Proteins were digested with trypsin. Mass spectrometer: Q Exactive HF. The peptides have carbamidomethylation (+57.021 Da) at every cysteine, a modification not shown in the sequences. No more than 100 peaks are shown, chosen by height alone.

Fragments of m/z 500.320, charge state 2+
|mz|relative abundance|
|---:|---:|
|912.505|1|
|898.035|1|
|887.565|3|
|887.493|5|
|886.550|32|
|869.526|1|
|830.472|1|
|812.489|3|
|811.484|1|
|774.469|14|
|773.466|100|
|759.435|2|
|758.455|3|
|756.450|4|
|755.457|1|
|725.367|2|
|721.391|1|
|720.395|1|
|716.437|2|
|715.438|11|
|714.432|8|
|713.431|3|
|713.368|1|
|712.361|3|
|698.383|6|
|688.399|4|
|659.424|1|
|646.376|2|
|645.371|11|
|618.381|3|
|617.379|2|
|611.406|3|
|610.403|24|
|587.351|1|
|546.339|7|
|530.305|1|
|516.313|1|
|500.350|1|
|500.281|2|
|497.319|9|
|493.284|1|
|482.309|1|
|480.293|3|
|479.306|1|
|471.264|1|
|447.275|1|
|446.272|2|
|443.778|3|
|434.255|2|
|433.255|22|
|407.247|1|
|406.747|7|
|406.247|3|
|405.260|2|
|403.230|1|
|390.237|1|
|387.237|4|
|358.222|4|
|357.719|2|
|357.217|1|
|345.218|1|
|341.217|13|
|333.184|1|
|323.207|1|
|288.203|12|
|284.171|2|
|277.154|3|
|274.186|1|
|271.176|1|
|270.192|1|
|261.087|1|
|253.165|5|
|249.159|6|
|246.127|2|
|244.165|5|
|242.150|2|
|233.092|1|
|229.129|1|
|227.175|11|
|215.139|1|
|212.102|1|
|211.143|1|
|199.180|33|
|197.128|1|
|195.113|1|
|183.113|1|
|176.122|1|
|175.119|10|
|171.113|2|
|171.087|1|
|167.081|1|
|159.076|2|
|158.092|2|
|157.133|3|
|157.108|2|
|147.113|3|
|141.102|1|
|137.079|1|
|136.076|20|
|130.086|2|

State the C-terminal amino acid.
K = lysine.

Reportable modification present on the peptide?
Modifications to report: none.

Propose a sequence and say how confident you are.
ILYLRPPK (0.99)

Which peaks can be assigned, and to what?
130.09 [y1-17] | 136.08 [immonium Y] | 137.08 [immonium Y M+1] | 147.11 [y1] | 195.11 [internal PP] | 199.18 [a2] | 227.18 [b2] | 244.17 [y2] | 249.16 [internal LY-28] | 270.19 [internal LR] | 277.15 [internal LY] | 323.21 [y3-18] | 341.22 [y3] | 387.24 [y6^2+] | 390.24 [b3] | 433.26 [internal YLR] | 434.26 [internal YLR M+1] | 443.78 [y7^2+] | 479.31 [y4-18] | 480.29 [y4-17] | 497.32 [y4] | 530.31 [internal YLRP] | 546.34 [internal LYLR] | 610.40 [y5] | 611.41 [y5 M+1] | 659.42 [b5] | 773.47 [y6] | 774.47 [y6 M+1] | 869.53 [y7-17] | 886.55 [y7]

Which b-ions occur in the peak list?
b2, b3 and b5.